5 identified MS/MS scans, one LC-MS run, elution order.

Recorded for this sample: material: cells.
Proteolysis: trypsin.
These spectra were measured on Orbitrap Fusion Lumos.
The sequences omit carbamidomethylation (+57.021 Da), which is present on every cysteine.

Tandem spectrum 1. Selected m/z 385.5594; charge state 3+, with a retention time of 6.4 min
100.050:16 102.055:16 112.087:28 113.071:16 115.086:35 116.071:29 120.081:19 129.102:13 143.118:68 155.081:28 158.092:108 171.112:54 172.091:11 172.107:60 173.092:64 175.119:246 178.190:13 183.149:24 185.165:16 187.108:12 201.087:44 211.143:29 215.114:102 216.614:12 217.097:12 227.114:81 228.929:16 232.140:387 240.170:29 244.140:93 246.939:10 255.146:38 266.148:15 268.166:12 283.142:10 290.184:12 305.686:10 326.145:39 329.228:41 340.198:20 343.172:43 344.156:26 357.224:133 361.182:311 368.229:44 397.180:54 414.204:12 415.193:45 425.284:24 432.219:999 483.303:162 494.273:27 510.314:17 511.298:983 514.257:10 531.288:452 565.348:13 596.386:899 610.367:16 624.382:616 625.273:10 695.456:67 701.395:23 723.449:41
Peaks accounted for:
| m/z | ion |
|---|---|
| 102.055 | immonium E |
| 112.087 | immonium R-NH3 |
| 143.118 | int GI-CO |
| 155.081 | int PG |
| 158.092 | y1-NH3 |
| 171.112 | int GI |
| 172.091 | y3-H2O²⁺ |
| 173.092 | int AE-CO |
| 175.119 | y1 |
| 183.149 | int LP-CO |
| 201.087 | int AE |
| 211.143 | int LP |
| 215.114 | y2-NH3 |
| 216.614 | y4²⁺ |
| 227.114 | b2-NH3 |
| 232.140 | y2 |
| 244.140 | b2 |
| 266.148 | y5²⁺ |
| 268.166 | int LPG |
| 329.228 | a3 |
| 340.198 | b3-NH3 |
| 343.172 | y3-H2O |
| 344.156 | y3-NH3 |
| 357.224 | b3 |
| 361.182 | y3 |
| 414.204 | y4-H2O |
| 415.193 | y4-NH3 |
| 432.219 | y4 |
| 483.303 | a5 |
| 494.273 | b5-NH3 |
| 511.298 | b5 |
| 514.257 | y5-NH3 |
| 531.288 | y5 |
| 596.386 | a6 |
| 624.382 | b6 |
| 695.456 | a7 |
| 701.395 | y7 |
| 723.449 | b7 |
Top hit: SRLPGIVAEGR [99%]

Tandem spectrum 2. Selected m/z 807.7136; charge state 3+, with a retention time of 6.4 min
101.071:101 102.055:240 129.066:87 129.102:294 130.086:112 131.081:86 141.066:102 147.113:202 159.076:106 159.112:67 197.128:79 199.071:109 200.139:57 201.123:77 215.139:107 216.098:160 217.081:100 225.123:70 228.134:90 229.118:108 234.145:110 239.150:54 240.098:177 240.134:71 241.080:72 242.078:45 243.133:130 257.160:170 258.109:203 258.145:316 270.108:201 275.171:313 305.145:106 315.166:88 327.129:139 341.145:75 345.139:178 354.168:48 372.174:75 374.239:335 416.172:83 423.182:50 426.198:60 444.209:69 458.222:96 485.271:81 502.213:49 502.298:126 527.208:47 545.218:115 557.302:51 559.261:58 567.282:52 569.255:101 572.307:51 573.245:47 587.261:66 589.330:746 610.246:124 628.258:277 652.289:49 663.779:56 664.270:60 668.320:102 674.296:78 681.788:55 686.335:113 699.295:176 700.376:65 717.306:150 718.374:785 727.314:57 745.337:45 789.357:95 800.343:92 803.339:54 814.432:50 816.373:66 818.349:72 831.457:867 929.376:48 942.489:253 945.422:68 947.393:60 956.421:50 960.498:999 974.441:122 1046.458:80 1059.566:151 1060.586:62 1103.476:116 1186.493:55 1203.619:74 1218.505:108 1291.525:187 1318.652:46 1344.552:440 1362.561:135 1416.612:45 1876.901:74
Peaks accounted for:
| m/z | ion |
|---|---|
| 101.071 | immonium Q |
| 102.055 | immonium E |
| 129.102 | y1-H2O |
| 130.086 | y1-NH3 |
| 131.081 | a2 |
| 141.066 | b2-H2O |
| 147.113 | y1 |
| 159.076 | b2 |
| 199.071 | int SE-H2O |
| 200.139 | int AK |
| 201.123 | int VE-CO |
| 215.139 | int EL-CO |
| 216.098 | int SQ |
| 217.081 | int SE |
| 225.123 | int EL-H2O |
| 228.134 | int QV |
| 229.118 | int VE |
| 240.098 | int EQ-H2O |
| 243.133 | int EL |
| 257.160 | y2-H2O |
| 258.109 | int EQ |
| 258.145 | y2-NH3 |
| 270.108 | b3-H2O |
| 275.171 | y2 |
| 315.166 | int SQV |
| 327.129 | int SEQ-H2O |
| 345.139 | int SEQ |
| 354.168 | int ELE-H2O |
| 372.174 | int ELE |
| 374.239 | y3 |
| 416.172 | b4 |
| 444.209 | int ESQV |
| 458.222 | int AKEE |
| 485.271 | y4-NH3 |
| 502.213 | int KEED |
| 502.298 | y4 |
| 527.208 | b5-H2O |
| 545.218 | b5 |
| 572.307 | y5-NH3 |
| 589.330 | y5 |
| 628.258 | b6-H2O |
| 681.788 | b13²⁺ |
| 699.295 | b7-H2O |
| 717.306 | b7 |
| 718.374 | y6 |
| 814.432 | y7-NH3 |
| 831.457 | y7 |
| 942.489 | y8-H2O |
| 956.421 | b9-H2O |
| 960.498 | y8 |
| 974.441 | b9 |
| 1059.566 | y9 |
| 1103.476 | b10 |
| 1203.619 | y11 |
| 1218.505 | b11 |
| 1318.652 | y12 |
| 1344.552 | b13-H2O |
| 1362.561 | b13 |
| 1876.901 | y17 |
Top hit: ASEQETAKEEDGSVELESQVQK [99%]

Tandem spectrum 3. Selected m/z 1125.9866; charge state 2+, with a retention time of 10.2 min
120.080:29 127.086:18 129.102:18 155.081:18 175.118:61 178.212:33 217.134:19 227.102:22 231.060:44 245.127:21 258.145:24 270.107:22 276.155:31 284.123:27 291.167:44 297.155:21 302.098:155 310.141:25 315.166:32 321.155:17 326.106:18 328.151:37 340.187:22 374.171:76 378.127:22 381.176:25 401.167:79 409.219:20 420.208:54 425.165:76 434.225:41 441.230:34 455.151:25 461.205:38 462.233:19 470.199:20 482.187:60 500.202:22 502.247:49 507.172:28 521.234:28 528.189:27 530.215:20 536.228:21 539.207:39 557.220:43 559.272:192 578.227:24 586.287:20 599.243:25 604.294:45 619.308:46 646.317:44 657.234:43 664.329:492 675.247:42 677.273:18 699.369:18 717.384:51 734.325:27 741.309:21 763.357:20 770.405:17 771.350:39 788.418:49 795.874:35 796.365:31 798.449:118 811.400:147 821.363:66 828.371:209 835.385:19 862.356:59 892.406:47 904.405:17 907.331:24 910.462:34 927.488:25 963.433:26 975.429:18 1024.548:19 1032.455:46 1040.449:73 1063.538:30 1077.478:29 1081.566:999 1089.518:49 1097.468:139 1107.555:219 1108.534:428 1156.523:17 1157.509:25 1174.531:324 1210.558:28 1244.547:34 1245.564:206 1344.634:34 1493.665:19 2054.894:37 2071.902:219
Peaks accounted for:
| m/z | ion |
|---|---|
| 120.080 | immonium F |
| 129.102 | y1-H2O |
| 231.060 | b2 |
| 258.145 | y2-H2O |
| 276.155 | y2 |
| 302.098 | b3 |
| 401.167 | b4 |
| 434.225 | y4 |
| 530.215 | b5-H2O |
| 619.308 | y6 |
| 734.325 | y7 |
| 821.363 | y8 |
| 892.406 | y9 |
| 907.331 | b8 |
| 963.433 | y10 |
| 975.429 | y19²⁺ |
| 1077.478 | y11 |
| 1156.523 | y12-H2O |
| 1157.509 | y12-NH3 |
| 1174.531 | y12 |
| 1245.564 | y13 |
| 1344.634 | y14 |
Top hit: DDAVFDDEVAPNAASDNASAEK [99%]

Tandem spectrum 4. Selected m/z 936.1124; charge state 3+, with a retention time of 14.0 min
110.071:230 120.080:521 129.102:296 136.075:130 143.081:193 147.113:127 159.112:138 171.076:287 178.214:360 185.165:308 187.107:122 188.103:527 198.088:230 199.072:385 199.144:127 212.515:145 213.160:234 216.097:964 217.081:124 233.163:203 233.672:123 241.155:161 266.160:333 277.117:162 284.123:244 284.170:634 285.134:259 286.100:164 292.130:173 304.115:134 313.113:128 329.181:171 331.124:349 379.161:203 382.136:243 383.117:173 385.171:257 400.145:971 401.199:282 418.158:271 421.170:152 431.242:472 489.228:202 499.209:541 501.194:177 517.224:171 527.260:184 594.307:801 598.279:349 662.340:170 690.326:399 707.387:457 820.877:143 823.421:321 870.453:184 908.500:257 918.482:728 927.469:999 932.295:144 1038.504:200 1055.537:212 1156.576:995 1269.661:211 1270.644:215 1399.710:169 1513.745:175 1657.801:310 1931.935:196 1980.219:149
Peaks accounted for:
| m/z | ion |
|---|---|
| 110.071 | immonium H |
| 120.080 | immonium F |
| 129.102 | y1-H2O |
| 136.075 | immonium Y |
| 147.113 | y1 |
| 159.112 | int SV-CO |
| 185.165 | int VI-CO |
| 187.107 | int SV |
| 188.103 | a2 |
| 198.088 | b2-H2O |
| 199.072 | b2-NH3 |
| 199.144 | int VV |
| 213.160 | int VI |
| 216.097 | b2 |
| 217.081 | int TD |
| 266.160 | y2-H2O |
| 284.170 | y2 |
| 285.134 | int FH |
| 292.130 | int FSG |
| 304.115 | int TDS |
| 313.113 | b3-H2O |
| 331.124 | b3 |
| 400.145 | b4-H2O |
| 418.158 | b4 |
| 421.170 | int FSGE |
| 431.242 | y3 |
| 489.228 | a5 |
| 499.209 | b5-H2O |
| 517.224 | b5 |
| 594.307 | y4 |
| 598.279 | b6-H2O |
| 707.387 | y5 |
| 820.877 | y14-NH3²⁺ |
| 870.453 | y6 |
| 927.469 | y7 |
| 1038.504 | y8-NH3 |
| 1055.537 | y8 |
| 1156.576 | y9 |
| 1269.661 | y10 |
| 1513.745 | y12 |
| 1657.801 | y14 |
Top hit: NTDSVVIFSGEGSDELTQGYIYFHK [99%]

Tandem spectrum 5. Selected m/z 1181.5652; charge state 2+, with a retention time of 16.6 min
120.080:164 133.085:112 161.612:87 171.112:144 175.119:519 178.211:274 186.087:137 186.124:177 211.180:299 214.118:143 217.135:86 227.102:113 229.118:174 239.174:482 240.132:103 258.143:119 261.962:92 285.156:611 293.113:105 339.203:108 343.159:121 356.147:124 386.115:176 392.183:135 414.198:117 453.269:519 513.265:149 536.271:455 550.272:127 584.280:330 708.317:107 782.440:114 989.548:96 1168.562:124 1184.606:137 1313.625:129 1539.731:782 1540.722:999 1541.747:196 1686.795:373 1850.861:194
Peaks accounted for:
| m/z | ion |
|---|---|
| 120.080 | immonium F |
| 171.112 | b2 |
| 175.119 | y1 |
| 285.156 | b3 |
| 343.159 | int NVE |
| 356.147 | int PEE |
| 392.183 | int VEY |
| 414.198 | int ANVE |
| 513.265 | b5 |
| 584.280 | y4 |
| 1184.606 | y10 |
| 1313.625 | y11 |
| 1539.731 | y13 |
| 1540.722 | y13 M+1 |
| 1686.795 | y14 |
Top hit: VANVEYFPEESSALIEFFDR [90%]